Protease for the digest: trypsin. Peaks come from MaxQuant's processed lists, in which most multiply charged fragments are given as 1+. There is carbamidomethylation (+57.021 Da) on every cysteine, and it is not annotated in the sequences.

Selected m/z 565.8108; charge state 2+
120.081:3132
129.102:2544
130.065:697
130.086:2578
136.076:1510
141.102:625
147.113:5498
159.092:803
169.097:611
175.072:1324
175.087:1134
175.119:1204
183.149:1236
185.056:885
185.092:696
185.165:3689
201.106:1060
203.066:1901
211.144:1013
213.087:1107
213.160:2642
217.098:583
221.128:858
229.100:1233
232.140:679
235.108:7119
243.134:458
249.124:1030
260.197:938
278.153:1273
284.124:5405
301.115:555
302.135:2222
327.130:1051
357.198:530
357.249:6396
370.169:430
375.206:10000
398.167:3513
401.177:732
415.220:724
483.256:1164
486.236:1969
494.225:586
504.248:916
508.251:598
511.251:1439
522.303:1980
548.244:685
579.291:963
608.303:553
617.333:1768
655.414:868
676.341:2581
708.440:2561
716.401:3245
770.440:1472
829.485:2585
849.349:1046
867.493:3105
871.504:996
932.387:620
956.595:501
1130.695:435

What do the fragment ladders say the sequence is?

The precursor ion (m/z 565.8108, charge 2+) has a neutral mass of 1129.607 Da.

y series read C-terminus first; origin at water plus a proton (19.018):
y1 147.113: +128.095 = K
y2 278.153: +131.040 = M
y3 375.206: +97.053 = P
y4 504.248: +129.042 = E
y5 617.333: +113.085 = L/I
y6 716.401: +99.068 = V
y7 829.485: +113.084 = L/I
Interval from the last y ion to the full peptide (MH+): 301.13 = a gap (residues unknown)

b ladder, read from the N-terminal end, beginning with a proton (1.007):
b2 203.066: +202.059 = possibly A + M, or D + S
b3 302.135: +99.069 = V
b4 415.220: +113.085 = L/I

What the steps support is <202.059>VLVLEPMK; they leave the rest open. I and L are not distinguished.

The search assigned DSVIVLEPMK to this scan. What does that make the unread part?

DS accounts for the 202.059 gap (calc. 202.059).
Total: 1129.605 Da calculated, 1129.607 Da from the precursor.

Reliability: 0.99
Peak assignments: y3+ = 375.206; y1+ = 147.113; b3-H2O+ = 284.124; y6+ = 716.401; y7+ = 829.485; y1-NH3+ = 130.086; y1-H2O+ = 129.102; b3+ = 302.135; y4-H2O+ = 486.236; b2+ = 203.066; y5+ = 617.333; a2+ = 175.072; y2+ = 278.153; y4+ = 504.248; b2-H2O+ = 185.056; b4+ = 415.220; y3-H2O+ = 357.198